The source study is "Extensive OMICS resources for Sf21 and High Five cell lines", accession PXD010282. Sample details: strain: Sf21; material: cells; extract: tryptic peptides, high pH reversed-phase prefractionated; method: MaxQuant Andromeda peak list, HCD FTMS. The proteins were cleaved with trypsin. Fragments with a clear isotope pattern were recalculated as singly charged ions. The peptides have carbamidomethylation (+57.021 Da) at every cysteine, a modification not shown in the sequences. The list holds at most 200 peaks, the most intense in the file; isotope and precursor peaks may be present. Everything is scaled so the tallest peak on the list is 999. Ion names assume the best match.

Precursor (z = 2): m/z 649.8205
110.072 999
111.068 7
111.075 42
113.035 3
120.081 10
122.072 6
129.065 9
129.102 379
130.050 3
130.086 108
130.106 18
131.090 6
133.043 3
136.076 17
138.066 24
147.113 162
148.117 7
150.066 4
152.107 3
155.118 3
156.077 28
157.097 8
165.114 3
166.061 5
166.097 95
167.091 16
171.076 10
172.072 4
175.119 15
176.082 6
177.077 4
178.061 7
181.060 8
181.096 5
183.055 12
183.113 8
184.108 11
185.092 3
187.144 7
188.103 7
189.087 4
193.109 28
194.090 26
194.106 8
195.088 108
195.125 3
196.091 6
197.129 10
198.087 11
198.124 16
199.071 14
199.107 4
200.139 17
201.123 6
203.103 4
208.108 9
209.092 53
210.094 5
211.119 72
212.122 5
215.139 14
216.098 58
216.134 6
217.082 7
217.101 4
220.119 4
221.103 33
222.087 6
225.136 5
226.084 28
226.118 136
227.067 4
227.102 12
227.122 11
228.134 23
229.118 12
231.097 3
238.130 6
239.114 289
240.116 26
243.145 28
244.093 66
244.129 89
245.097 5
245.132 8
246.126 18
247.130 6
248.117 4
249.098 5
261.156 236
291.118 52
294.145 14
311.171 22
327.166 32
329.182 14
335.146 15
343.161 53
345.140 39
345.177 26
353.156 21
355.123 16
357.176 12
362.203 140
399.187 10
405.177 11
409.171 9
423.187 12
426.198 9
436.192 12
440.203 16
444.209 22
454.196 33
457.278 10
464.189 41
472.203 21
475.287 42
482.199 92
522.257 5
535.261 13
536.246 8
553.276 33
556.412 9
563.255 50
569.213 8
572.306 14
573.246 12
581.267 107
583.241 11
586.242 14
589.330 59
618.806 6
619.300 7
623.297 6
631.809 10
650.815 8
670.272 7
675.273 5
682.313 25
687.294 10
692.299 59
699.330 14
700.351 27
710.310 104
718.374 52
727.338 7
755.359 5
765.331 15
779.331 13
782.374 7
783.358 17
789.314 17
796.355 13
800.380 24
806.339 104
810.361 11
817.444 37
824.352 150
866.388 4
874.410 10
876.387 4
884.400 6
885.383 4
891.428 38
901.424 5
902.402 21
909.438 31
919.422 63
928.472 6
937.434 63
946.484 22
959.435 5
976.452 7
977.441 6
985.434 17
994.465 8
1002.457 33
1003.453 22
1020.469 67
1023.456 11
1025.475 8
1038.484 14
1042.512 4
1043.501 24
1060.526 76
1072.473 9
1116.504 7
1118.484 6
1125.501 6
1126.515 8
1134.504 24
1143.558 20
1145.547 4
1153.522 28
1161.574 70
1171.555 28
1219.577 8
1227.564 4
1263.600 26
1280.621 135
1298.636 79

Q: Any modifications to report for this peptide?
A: No, there is none to report.

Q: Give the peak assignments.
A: 110.07 Imm-H, 129.10 y1-H2O, 239.11 b2, 261.16 y2, 147.11 y1, 824.35 b7, 362.20 y3, 130.09 y1-NH3, 581.27 b5, 710.31 b6, 806.34 b7-H2O, 482.20 b4, 244.13 y2-NH3, 1298.64 precursor, 1060.53 y9, 211.12 a2, 1161.57 y10, 1020.47 b9-H2O, 244.09 NE internal, 937.43 b8, 919.42 b8-H2O, 692.30 b6-H2O, 589.33 y5, 216.10 TN internal, 343.16 NEV internal, 718.37 y6, 563.26 b5-H2O, 475.29 y4, 111.08 Imm-H M+1, 464.19 b4-H2O, 345.14 TNE internal, 817.44 y7, 553.28 a5, 221.10 b2-H2O, 909.44 a8, 243.15 y2-H2O, 226.08 NE-H2O internal, 345.18 y3-NH3, 240.12 b2 M+1, 682.31 a6, 1043.50 y9-NH3, 228.13 NL internal, 444.21 TNEV internal, 311.17 NLT-H2O internal, 946.48 y8, 353.16 b3, 472.20 NEVE internal, 1143.56 y10-H2O, 130.11 y1-H2O M+1, 200.14 NL-CO internal, 335.15 b3-H2O, 329.18 NLT internal, 1038.48 b9, 215.14 LT internal, 572.31 y5-NH3, 796.36 a7, 229.12 EV internal, 357.18 ENL internal, 198.09 TN-H2O internal, 197.13 LT-H2O internal, 457.28 y4-H2O, 245.13 y2-NH3 M+1, 148.12 y1 M+1, 188.10 TN-CO internal, 187.14 LT-CO internal, 928.47 y8-H2O, 131.09 y1-NH3 M+1, 201.12 EV-CO internal, 245.10 NE internal M+1, 522.26 y9-NH3(2+), 212.12 a2 M+1, 1042.51 y9-H2O, 217.10 TN internal M+1

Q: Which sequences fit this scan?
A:
- HTNEVENLTNK [0.99]